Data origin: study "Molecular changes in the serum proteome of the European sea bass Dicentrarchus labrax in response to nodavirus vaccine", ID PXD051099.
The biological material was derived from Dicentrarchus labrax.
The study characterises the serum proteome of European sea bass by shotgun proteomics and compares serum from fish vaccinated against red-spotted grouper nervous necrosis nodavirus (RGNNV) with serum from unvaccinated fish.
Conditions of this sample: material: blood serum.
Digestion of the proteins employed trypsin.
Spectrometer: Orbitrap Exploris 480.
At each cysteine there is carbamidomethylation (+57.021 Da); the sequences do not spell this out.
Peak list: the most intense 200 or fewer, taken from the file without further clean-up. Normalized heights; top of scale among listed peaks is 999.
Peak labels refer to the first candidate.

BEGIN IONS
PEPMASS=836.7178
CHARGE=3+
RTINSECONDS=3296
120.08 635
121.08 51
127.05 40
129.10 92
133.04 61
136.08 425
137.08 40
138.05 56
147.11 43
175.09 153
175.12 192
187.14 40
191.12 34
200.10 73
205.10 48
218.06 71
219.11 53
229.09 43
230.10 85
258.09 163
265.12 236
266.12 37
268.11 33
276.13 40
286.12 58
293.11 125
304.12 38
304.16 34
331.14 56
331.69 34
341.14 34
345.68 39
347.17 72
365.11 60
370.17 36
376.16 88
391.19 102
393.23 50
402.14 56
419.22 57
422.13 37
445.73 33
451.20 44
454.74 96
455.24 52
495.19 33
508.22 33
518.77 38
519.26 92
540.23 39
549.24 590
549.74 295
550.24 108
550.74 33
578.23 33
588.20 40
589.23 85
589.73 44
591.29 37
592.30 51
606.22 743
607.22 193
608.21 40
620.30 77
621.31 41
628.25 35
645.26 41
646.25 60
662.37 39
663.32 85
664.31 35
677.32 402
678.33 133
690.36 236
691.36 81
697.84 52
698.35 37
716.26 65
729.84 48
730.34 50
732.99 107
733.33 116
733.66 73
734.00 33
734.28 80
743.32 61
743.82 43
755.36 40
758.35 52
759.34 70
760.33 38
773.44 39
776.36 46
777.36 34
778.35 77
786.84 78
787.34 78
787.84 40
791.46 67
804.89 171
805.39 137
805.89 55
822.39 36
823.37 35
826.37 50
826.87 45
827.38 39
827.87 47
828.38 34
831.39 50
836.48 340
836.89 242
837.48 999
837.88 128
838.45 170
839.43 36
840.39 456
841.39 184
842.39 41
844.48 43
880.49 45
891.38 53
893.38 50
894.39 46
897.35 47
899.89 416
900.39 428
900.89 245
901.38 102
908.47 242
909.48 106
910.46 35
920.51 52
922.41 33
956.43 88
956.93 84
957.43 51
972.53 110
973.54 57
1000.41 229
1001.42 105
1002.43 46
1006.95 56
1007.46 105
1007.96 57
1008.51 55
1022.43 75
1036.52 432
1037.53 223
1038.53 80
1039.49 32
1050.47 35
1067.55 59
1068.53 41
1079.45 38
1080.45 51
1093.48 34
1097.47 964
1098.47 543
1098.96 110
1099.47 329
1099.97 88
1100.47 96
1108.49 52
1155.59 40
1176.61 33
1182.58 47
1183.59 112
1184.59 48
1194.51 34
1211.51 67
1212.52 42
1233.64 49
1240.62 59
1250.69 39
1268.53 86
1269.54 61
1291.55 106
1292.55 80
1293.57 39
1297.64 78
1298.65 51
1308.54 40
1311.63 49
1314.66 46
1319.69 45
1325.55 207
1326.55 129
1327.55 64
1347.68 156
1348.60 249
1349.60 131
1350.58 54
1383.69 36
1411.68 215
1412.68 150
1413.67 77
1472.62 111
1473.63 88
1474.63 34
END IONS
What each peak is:
175.12: y1
304.16: y2
391.19: y3
620.30: y5
677.32: y6
840.39: y7
1000.41: y8
1097.47: y9
549.24: y9 2+
1211.51: y10
1268.53: y11
1325.55: y12
1472.62: y13
591.29: b5
690.36: b6
345.68: b6 2+
419.22: b7 2+
908.47: b8
454.74: b8 2+
1036.52: b9
518.77: b9 2+
1183.59: b10
592.30: b10 2+
1240.62: b11
1297.64: b12
1411.68: b13
1079.45: y9-H2O
540.23: y9-H2O 2+
1308.54: y12-NH3
445.73: b8-H2O 2+
972.53: b9-CH4SO
1176.61: b11-CH4SO
1233.64: b12-CH4SO
1347.68: b13-CH4SO
826.37: b15-NH3 2+
1050.47: b19-H2O 2+
1155.59: a10
1383.69: a13
191.12: internal FA-CO
200.10: internal AQ
219.11: internal FA
229.09: internal GGN
230.10: internal PC-CO
258.09: internal PC
276.13: internal QF
347.17: internal FAQ
376.16: internal FGGN
120.08: imm(F)
133.04: imm(C(cam))
136.08: imm(Y)
121.08: imm(F) 13C
137.08: imm(Y) 13C
455.24: b8 2+ 13C
549.74: y9 2+ 13C
550.24: y9 2+ 13C2
550.74: y9 2+ 13C3
621.31: y5 13C
678.33: y6 13C
691.36: b6 13C
841.39: y7 13C
842.39: y7 13C2
909.48: b8 13C
973.54: b9-CH4SO 13C
1001.42: y8 13C
1002.43: y8 13C2
1037.53: b9 13C
1038.53: b9 13C2
1080.45: y9-H2O 13C
1098.47: y9 13C
1099.47: y9 13C2
1184.59: b10 13C
1212.52: y10 13C
1298.65: b12 13C
1326.55: y12 13C
1327.55: y12 13C2
1412.68: b13 13C
1413.67: b13 13C2
1473.63: y13 13C
1474.63: y13 13C2
Top hit: SRVM(ox)TVFAQFGGNPCYGTQSER - 0.99
PTMs: oxidation on M4; Formula: C106H162N32O35S2; Intensity explained: 50%; Backbone bonds with an ion: 16 of 21; Residues whose order the peaks leave open: S1-T5, T18-Q19